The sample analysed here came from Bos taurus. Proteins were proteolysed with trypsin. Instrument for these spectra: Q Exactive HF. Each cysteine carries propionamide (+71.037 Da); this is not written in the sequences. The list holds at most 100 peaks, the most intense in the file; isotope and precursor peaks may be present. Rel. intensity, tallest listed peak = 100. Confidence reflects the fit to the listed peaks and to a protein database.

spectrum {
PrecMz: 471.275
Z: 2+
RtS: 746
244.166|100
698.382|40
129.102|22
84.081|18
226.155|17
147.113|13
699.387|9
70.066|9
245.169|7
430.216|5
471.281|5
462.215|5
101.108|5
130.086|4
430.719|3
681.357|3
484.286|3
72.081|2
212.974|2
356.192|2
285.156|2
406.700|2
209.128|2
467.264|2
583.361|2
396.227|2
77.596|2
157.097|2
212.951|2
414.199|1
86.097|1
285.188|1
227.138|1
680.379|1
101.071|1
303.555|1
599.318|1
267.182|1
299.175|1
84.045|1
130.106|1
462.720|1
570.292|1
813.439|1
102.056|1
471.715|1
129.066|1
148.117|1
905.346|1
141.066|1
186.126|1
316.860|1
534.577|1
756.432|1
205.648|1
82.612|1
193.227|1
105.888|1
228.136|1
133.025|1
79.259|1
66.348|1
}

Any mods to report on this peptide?
No.

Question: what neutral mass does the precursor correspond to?
940.535 Da, from (m/z − 1.00728) × 2.

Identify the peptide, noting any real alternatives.
KGVQAVDPK [0.99]

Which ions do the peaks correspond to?
70.07: immonium P
72.08: immonium V
84.05: immonium Q-NH3
84.08: immonium K-NH3
101.07: immonium Q
101.11: a1
129.10: y1-H2O
130.09: y1-NH3
130.11: y1-H2O 13C
147.11: y1
148.12: y1 13C
157.10: int(GV)
186.13: b2
226.16: y2-H2O
227.14: y2-NH3
228.14: int(VQ)
244.17: y2
245.17: y2 13C
267.18: b3-H2O
285.16: int(GVQ)
285.19: b3
356.19: int(GVQA)
396.23: b4-NH3
414.20: int(QAVD)
467.26: b5-NH3
484.29: b5
583.36: b6
680.38: b7-H2O
681.36: b7-NH3
698.38: b7
699.39: b7 13C
756.43: y7
813.44: y8

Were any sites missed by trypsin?
Missed cleavage count: 1; located after K1.